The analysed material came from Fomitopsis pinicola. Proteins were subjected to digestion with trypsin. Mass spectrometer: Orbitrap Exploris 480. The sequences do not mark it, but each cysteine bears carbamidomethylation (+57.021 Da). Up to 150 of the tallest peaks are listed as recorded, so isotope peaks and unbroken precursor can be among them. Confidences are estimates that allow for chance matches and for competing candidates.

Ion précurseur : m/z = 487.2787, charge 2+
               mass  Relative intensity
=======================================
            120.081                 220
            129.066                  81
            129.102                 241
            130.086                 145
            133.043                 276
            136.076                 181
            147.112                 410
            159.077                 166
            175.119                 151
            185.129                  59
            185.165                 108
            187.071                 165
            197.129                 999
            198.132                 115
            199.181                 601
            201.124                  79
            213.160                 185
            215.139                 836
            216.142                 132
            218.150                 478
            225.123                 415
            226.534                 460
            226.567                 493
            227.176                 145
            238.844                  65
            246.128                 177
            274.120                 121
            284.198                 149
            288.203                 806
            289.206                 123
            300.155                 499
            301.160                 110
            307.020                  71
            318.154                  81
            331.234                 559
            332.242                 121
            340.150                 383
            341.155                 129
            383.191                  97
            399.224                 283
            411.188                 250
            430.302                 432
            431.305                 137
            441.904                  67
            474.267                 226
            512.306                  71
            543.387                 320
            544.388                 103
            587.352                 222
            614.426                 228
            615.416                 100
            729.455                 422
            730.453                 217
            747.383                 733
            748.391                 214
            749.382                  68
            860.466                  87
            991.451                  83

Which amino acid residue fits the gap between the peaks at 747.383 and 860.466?
A gap of 113.083 fits leucine or isoleucine (L/I), residue mass 113.084.

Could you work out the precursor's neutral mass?
It is 972.543 Da, since (m/z − 1.00728) × 2 gives that value.

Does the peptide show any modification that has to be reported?
None to report.

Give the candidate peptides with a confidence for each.
LLCIADIR
Reliability: confident
Could also be: none found

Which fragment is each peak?
288.203 -> y2, 747.383 -> y6, 199.181 -> a2, 300.155 -> internal IAD, 133.043 -> imm. C(cam), 474.267 -> y4, 587.352 -> y5, 748.391 -> y6 M+1, 175.119 -> y1, 227.176 -> b2, 289.206 -> y2 M+1, 301.160 -> internal IAD M+1, 860.466 -> y7
Apparently also in the isolation window: ELDALVIAK, 2+, precursor 486.29. Ions: 147.112 -> y1, 218.150 -> y2, 331.234 -> y3, 430.302 -> y4, 543.387 -> y5, 614.426 -> y6, 729.455 -> y7